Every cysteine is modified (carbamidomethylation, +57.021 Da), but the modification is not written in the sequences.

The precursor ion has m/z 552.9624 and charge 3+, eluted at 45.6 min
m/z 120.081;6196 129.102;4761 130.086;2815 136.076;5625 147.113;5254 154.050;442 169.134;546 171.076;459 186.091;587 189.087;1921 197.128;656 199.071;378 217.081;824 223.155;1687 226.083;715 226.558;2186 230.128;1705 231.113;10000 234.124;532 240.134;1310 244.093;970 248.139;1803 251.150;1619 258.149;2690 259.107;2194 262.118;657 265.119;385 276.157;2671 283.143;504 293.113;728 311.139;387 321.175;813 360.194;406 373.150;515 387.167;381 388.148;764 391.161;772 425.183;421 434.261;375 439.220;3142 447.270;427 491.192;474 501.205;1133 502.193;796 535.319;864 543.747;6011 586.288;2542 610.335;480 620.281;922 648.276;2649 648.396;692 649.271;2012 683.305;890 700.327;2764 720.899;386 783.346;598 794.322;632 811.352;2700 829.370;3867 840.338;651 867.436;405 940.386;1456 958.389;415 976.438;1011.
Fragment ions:
147.113  y1 +K
321.175  y3 +SS
434.261  y4 +I
535.319  y5 +T
648.396  y6 +I
720.899  y13^2
217.081  b2 +SE
648.276  b6
129.102  y1-H2O
130.086  y1-NH3
199.071  b2-H2O
189.087  a2
136.076  immonium Y
Rank 1: SESSEKVYVITISSK
Certainty: 50%
Other possibilities: SESSEKVYVLTISSK (prob. 50%)
Leucine and isoleucine cannot be told apart here.
Measured neutral mass: 1655.865 Da

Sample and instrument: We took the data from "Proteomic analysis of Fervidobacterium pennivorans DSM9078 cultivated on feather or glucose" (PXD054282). Sampled organism(s): Fervidobacterium pennivorans DSM 9078. Conditions of this sample: strain: DSM 9078; genome: CP003260. Protein cleavage by trypsin. Data were collected on Orbitrap Exploris 480.